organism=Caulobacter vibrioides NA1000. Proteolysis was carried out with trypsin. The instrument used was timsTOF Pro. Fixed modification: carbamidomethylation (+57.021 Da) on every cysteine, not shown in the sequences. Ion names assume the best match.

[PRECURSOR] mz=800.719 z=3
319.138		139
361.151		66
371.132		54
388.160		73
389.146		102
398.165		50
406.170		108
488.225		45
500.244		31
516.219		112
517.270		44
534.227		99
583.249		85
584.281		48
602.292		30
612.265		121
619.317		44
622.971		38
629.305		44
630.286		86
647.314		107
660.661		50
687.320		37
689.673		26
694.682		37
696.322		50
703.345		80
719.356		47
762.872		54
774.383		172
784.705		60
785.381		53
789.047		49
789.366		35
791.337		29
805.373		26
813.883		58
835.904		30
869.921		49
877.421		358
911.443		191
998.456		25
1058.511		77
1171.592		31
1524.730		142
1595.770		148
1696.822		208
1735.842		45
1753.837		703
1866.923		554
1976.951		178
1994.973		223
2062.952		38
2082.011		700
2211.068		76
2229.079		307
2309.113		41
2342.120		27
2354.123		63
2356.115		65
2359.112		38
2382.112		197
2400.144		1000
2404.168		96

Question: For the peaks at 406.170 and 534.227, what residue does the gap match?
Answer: Observed difference: 128.057. Matching residue: glutamine (Q). Residue mass: 128.059.

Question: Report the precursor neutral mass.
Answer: With 1.00728 as the proton mass, (m/z − 1.00728) × 3 = 2399.135 Da.

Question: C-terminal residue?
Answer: That is arginine (R).

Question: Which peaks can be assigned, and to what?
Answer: 517.270 [y4], 703.345 [y5 +W], 774.383 [y6 +A], 911.443 [y7 +H], 1058.511 [y8 +F], 1171.592 [y9 +L], 719.356 [y11^2 +HE], 1524.730 [y12 +S], 762.872 [y12^2], 1595.770 [y13 +A], 1696.822 [y14 +T], 1753.837 [y15 +G], 877.421 [y15^2], 1866.923 [y16 +L], 1994.973 [y17 +Q], 2082.011 [y18 +S], 2229.079 [y19 +F], 319.138 [b3 +GNF], 406.170 [b4 +S], 534.227 [b5 +Q], 647.314 [b6 +L], 805.373 [b8 +GT], 813.883 [b15^2], 500.244 [y4-NH3], 1735.842 [y15-H2O], 1976.951 [y17-H2O], 2211.068 [y19-H2O], 388.160 [b4-H2O], 389.146 [b4-NH3], 516.219 [b5-H2O], 629.305 [b6-H2O], 630.286 [b6-NH3], 619.317 [a6], 2400.144 [precursor]

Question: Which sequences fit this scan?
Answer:
1. GNFSQLGTASHELFHAWNVER: secure

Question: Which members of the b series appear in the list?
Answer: b3, b4, b5, b6, b8 and b15.

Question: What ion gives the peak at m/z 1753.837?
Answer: Ion: y15. m/z: 1753.837. Corresponds to the last 15 residues (GTASHELFHAWNVER), charge 1+.

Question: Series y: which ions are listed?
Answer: y4, y5, y6, y7, y8, y9, y11, y12, y13, y14, y15, y16, y17, y18 and y19.